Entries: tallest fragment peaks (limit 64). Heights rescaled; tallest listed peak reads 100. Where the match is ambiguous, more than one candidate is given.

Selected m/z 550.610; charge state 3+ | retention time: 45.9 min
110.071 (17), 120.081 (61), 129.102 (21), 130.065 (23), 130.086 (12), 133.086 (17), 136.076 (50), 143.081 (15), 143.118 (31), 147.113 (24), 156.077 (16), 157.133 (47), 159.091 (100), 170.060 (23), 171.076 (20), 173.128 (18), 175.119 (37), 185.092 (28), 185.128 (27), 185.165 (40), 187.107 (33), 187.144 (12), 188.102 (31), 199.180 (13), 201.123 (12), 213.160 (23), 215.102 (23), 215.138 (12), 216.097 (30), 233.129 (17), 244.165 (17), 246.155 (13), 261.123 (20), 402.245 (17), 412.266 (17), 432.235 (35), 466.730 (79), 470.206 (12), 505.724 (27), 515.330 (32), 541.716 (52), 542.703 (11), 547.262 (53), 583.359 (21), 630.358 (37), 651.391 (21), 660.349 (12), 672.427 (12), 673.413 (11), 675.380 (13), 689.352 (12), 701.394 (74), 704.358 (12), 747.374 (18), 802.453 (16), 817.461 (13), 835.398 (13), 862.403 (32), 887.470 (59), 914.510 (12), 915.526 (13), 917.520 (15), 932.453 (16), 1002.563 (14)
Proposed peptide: LVESPYVDSIDWAR (0.99)
Modifications: none
Formula: C75H112N18O24
Calculated monoisotopic mass: 1648.8097 Da
Bonds covered: 9 of 13
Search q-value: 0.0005
Labelled peaks: imm. W (159.091) | y(4) (547.262) | imm. Y (136.076) | a(2) (185.165) | y(1) (175.119) | y(3) (432.235) | y(7) (862.403) | b(2) (213.160) | y(6) (747.374) | y(2) (246.155) | y(5) (660.349) | b(6) (689.352)

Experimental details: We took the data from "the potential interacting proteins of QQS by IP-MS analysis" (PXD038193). Sampled organism(s): Arabidopsis thaliana. Digestion of the proteins employed trypsin. Tandem mass spectra were obtained on LTQ by means of HCD fragmentation.